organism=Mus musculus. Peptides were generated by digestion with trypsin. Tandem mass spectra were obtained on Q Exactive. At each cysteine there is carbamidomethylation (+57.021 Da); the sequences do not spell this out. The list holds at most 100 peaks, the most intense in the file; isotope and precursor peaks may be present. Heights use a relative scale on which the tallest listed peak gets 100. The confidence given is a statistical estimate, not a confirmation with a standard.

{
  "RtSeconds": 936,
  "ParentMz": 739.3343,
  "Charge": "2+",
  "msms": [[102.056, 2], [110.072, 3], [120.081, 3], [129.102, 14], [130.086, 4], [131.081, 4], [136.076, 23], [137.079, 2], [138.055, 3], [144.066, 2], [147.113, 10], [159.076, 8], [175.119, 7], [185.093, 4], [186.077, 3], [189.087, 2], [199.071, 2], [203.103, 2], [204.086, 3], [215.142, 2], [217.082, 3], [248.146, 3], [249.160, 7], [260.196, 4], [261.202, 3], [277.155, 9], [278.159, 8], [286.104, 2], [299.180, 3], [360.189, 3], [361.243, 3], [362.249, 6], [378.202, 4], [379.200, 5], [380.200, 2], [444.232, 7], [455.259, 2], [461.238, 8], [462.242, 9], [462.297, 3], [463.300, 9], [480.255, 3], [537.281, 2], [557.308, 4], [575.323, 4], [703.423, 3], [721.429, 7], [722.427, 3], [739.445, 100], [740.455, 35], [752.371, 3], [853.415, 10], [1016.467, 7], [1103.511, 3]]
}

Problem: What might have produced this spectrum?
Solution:
* SASESYTQSFQSR 99%

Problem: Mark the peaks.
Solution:
ion	m/z
imm(E)	102.06
imm(F)	120.08
a2	131.08
imm(Y)	136.08
imm(Y) isotope	137.08
b2	159.08
y1	175.12
y4	537.28
y6	752.37
y7	853.42
y9	1103.51

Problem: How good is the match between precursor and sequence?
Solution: The computed m/z is 739.3313; the error is therefore +4.0 ppm.

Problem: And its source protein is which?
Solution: Phosphatidylinositol 4-kinase type 2-alpha (Pi4k2a, Q2TBE6), residues 460 to 472.

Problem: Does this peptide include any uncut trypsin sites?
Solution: None.

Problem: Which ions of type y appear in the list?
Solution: y1, y4, y6, y7 and y9.